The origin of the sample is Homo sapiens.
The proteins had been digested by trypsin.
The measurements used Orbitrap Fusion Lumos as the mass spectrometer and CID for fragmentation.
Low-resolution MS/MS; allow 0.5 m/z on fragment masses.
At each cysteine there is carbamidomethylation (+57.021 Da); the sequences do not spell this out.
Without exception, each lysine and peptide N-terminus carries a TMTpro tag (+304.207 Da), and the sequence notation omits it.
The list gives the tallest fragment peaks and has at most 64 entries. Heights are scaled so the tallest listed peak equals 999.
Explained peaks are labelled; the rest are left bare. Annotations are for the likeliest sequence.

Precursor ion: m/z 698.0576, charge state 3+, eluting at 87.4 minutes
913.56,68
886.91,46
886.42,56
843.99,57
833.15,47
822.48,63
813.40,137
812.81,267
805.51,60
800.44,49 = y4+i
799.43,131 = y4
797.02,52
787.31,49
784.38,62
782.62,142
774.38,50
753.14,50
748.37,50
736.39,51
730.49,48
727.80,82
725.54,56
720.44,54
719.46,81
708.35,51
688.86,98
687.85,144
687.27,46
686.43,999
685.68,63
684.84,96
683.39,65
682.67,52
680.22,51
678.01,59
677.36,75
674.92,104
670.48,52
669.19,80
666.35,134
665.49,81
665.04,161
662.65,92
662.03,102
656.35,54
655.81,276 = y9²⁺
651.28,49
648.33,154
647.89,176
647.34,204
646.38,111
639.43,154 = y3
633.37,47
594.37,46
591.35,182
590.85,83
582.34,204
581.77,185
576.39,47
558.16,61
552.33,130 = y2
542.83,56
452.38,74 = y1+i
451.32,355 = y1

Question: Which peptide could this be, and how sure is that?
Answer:
1. DSFQIATLICSTK	0.99

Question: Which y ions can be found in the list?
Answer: y1, y2, y3, y4 and y9.

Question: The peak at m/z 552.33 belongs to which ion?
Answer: m/z 552.33 = y2; the last 2 residues (TK), charge 1+.

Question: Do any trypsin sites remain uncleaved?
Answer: Missed sites: 0.

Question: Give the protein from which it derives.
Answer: Dedicator of cytokinesis protein 5 (DOCK5, Q9H7D0), residues 618 to 630.